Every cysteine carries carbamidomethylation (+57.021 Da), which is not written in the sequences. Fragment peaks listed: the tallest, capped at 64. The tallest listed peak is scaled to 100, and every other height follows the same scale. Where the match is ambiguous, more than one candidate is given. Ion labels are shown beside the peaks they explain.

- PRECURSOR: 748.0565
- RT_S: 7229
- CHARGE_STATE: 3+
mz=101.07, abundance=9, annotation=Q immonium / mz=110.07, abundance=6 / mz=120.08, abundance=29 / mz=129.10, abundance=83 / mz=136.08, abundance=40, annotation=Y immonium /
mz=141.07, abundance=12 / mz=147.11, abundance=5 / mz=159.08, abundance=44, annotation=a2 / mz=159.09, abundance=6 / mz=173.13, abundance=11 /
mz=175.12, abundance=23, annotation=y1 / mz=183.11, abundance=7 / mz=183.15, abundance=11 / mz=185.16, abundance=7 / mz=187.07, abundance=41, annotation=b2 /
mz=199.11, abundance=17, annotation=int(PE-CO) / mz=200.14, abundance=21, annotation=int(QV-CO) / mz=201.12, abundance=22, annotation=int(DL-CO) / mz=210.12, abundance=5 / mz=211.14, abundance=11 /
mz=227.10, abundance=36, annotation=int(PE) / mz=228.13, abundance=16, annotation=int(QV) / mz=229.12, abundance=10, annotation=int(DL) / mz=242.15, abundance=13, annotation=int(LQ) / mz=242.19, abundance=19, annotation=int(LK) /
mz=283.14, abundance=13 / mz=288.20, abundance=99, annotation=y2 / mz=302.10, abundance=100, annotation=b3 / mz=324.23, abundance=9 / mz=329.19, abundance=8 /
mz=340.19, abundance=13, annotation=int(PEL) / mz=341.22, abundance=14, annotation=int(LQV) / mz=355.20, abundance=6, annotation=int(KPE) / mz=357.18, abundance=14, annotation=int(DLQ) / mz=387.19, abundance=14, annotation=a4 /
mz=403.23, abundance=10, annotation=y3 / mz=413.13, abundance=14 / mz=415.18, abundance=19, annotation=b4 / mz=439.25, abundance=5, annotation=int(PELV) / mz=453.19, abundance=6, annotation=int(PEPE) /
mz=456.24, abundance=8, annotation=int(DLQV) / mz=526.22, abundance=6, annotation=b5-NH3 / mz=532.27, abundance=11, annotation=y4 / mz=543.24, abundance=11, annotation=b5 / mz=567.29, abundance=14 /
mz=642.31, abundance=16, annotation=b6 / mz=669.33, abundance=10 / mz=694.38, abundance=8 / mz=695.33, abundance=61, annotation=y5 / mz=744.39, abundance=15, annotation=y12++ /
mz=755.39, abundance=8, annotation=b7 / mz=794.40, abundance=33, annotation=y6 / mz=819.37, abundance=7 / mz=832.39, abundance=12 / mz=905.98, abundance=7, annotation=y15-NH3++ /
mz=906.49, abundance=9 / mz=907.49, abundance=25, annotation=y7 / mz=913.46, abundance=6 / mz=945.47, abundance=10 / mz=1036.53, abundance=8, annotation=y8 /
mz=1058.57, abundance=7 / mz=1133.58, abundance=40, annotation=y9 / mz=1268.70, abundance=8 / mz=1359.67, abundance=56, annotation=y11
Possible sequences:
1. N[Deamidated]ADLQVLKPEPELVYEDLR (confident)
Formula: C100H160N24O34
Calculated mass: 2241.1529 Da
Explained intensity: 74%
Neutral mass: 2241.148 Da

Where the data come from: Species listed for the study: Mycobacterium tuberculosis and Homo sapiens. Conditions of this sample: extract: FASP tryptic digest. The protease used was trypsin. Fragment spectra were generated by HCD and measured on Q Exactive.